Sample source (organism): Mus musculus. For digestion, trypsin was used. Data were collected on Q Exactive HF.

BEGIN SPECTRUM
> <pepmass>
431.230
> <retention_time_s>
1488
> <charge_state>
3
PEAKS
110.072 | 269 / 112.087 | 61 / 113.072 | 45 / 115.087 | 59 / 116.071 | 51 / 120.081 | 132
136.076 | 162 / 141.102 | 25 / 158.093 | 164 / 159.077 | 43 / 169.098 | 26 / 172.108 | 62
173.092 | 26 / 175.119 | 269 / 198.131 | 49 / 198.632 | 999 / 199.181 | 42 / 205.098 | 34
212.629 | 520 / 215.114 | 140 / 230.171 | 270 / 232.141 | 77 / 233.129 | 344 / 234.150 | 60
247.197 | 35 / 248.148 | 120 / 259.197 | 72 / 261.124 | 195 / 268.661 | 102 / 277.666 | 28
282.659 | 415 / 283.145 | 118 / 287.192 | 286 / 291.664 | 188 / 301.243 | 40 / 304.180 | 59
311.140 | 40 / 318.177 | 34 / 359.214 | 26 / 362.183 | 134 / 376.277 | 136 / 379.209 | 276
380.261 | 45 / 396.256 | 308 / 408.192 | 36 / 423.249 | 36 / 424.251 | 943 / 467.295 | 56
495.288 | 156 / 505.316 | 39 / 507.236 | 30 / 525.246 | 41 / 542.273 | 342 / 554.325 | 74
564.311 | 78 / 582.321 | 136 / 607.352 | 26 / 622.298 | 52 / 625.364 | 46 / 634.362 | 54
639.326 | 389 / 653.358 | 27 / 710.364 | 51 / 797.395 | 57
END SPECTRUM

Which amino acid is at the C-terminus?
Arginine (R).

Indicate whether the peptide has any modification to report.
The answer is yes: a TMT 6/10/11-plex tag on the N-terminus.

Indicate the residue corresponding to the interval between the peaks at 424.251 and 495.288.
Gap of 71.037 observed, consistent with residue mass 71.037 for alanine (A).

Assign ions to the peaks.
imm(H): 110.07
imm(R-NH3): 112.09
imm(F): 120.08
imm(Y): 136.08
int(AP-CO): 141.10
y1-NH3: 158.09
int(AS): 159.08
int(AP): 169.10
y1: 175.12
int(FG): 205.10
b2²⁺: 212.63
y2-NH3: 215.11
intact tag: 230.17
y2: 232.14
int(PY-CO): 233.13
b3²⁺: 248.15
a1: 259.20
int(PY): 261.12
b4-H2O²⁺: 282.66
int(YF-CO): 283.15
b1: 287.19
b4²⁺: 291.66
int(YF): 311.14
b5-H2O²⁺: 318.18
y3-NH3: 362.18
y3: 379.21
a2: 396.26
int(PYF): 408.19
b2: 424.25
a3: 467.30
b3: 495.29
y4-NH3: 525.25
y4: 542.27
a4: 554.33
b4-H2O: 564.31
b4: 582.32
y5-NH3: 622.30
a5: 625.36
y5: 639.33
b5: 653.36
y6: 710.36
y7: 797.40

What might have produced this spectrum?
(tmt)-GHASAPYFGR [secure]

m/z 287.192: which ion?
Assignment for m/z 287.192: b1, i.e. the first residue (G), charge 1+.

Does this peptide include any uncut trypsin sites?
The peptide contains none.